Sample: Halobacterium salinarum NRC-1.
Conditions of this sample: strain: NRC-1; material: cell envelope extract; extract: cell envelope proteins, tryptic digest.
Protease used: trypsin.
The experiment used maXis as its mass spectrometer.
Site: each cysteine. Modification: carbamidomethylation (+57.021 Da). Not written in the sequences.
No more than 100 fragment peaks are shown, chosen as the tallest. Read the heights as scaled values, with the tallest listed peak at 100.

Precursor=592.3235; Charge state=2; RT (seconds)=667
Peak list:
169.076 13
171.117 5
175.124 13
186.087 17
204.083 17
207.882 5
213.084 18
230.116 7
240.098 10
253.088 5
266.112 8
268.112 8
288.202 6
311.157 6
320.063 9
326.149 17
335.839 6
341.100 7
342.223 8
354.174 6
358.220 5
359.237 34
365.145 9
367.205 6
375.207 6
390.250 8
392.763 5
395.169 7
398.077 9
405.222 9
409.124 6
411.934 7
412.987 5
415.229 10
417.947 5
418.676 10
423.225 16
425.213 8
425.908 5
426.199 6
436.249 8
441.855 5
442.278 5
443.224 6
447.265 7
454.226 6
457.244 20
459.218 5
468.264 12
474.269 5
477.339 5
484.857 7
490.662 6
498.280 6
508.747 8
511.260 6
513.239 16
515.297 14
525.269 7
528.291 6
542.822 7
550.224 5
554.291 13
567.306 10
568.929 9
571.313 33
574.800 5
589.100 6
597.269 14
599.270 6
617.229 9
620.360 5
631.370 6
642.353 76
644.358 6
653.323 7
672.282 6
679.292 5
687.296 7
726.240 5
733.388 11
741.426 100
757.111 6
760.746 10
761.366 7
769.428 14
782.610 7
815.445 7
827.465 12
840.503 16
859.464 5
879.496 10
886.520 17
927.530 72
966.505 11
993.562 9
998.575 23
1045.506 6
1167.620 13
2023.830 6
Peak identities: y7 741.426; y6 642.353; y9 927.530; y3 359.237; y5 571.313; y10 998.575; y4-NH3 457.244; b2 186.087; b4-H2O 326.149; y8 840.503; y5-NH3 554.291; b3-NH3 240.098; a5 415.229; b5-H2O 425.213; b6-NH3 525.269; b5-NH3 426.199; y2 288.202; b5 443.224; y4 474.269
Proposed sequence: NAASVVAPDAIR
Match confidence: 99%
Mods: none
Protein: Transducer protein Htr6 (htr6, B0R461)
Organism: Halobacterium salinarum
Residues the ladder does not order: N1-A2, I11-R12